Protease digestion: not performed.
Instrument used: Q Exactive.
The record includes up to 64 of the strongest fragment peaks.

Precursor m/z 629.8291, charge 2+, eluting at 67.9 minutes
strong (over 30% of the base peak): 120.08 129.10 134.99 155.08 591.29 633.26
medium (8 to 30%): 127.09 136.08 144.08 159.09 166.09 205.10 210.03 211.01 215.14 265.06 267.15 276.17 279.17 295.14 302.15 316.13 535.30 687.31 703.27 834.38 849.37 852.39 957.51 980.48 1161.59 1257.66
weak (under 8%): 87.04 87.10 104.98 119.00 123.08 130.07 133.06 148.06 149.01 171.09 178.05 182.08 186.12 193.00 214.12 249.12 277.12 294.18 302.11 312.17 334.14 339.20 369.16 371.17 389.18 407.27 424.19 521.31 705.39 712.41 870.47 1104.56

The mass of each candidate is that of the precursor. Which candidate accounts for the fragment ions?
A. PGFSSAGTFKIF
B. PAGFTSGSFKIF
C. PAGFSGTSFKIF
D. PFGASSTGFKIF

(A)
Matches (b and y ions) = 13 for A, 6 for B, 6 for C and 9 for D.

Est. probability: 99%
Peak annotations: 120.08 is immonium F | 155.08 is b2 | 980.48 is b10 | 834.38 is b9-H2O | 279.17 is y2 | 852.39 is b9 | 302.15 is b3 | 687.31 is b8-H2O | 1161.59 is y11 | 957.51 is y9 | 166.09 is y1 | 127.09 is a2 | 371.17 is b4-H2O | 1104.56 is y10 | 712.41 is y6 | 407.27 is y3 | 389.18 is b4 | 870.47 is y8